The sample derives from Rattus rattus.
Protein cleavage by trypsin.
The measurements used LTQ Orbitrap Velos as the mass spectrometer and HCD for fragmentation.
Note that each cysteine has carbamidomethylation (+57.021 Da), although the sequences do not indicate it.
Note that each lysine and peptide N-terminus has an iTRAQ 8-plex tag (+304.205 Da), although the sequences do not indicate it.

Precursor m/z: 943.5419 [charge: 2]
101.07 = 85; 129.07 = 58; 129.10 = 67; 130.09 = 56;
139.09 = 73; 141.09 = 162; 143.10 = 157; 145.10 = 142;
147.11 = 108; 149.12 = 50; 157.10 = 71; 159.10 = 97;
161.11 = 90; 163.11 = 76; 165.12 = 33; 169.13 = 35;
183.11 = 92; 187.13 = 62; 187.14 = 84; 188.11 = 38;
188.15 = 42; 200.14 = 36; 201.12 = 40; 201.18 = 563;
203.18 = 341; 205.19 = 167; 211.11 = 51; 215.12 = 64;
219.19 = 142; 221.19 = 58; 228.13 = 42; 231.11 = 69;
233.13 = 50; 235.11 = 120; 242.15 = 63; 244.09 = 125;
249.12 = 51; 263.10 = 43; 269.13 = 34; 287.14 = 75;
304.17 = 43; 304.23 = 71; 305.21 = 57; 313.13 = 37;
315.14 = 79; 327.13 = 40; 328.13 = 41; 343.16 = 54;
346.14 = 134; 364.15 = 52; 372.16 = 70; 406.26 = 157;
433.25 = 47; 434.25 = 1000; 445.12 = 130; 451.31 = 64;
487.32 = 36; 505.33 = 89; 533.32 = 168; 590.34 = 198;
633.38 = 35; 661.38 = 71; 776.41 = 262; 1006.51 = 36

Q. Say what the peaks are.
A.
434.25  b1
776.41  b5
590.34  b3
533.32  b2
406.26  a1
346.14  int. DFT-H2O
244.09  int. GAD
505.33  a2
101.07  immonium Q
661.38  b4
451.31  y1
305.21  whole tag
343.16  int. VGAD
364.15  int. DFT
228.13  int. VGA
1006.51  b7-H2O
633.38  a4

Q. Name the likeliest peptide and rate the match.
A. EVGADFTIQVAK
Reliability: high

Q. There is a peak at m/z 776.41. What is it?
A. m/z 776.41, ion b5, the first 5 residues (EVGAD), charge 1+.

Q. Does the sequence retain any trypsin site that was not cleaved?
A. There are none.

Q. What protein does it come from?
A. Sorbitol dehydrogenase (Sord, P27867, Rattus norvegicus), residues 215 to 226; it is shared, with other genes numbering 1.